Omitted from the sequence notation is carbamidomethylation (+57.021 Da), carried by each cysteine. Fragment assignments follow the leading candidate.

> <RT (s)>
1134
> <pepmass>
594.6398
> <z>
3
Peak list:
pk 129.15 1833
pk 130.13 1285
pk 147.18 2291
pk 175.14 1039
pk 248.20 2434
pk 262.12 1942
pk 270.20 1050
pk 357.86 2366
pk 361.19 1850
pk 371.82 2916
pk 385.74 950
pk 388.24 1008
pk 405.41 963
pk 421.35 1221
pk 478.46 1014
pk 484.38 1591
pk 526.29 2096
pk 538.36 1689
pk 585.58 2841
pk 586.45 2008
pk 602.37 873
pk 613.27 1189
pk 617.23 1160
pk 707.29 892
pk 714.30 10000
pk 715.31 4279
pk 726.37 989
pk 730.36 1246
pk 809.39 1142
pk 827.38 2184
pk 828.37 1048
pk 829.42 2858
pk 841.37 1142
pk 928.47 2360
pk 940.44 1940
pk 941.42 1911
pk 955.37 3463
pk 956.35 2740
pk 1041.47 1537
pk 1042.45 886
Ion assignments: 175.14 -> y1 +R; 388.24 -> y3 +VN; 617.23 -> y5 +ND; 714.30 -> y6 +P; 357.86 -> y6++; 827.38 -> y7 +I; 385.74 -> b7++; 841.37 -> b8 +A; 421.35 -> b8++; 955.37 -> b9 +N; 478.46 -> b9++; 809.39 -> y7-H2O; 715.31 -> y6 M+1; 828.37 -> y7 M+1
Top hit: ASRPNPFANIPNDVNR - 0.99
PTMs: none | Molecular formula: C76H120N26O24 | Theoretical neutral mass: 1780.8969 Da | Intensity explained: 41% | Protein: Polycomb group protein Psc (Psc, P35820) | Location: 868-883 | Taxon: Drosophila melanogaster | Observed mass: 1780.898 Da | Residues whose order the peaks leave open: A1-F7, N12-D13, V14-N15

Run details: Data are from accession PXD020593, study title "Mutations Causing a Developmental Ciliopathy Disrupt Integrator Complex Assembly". The study's record names Drosophila melanogaster and Homo sapiens. The study identifies INTS13 germline variants in families with an oral-facial-digital ciliopathy and tests how they affect Integrator complex assembly. These runs are affinity pull-downs from nuclear extracts of S2 cells expressing tagged wild-type INTS13, the two patient-derived INTS13 variants, or INTS15, compared with control pull-downs, to identify co-purifying Integrator subunits. The proteins had been digested by trypsin. The instrument in this experiment was Orbitrap Fusion. Fragment m/z values are accurate only to about 0.5.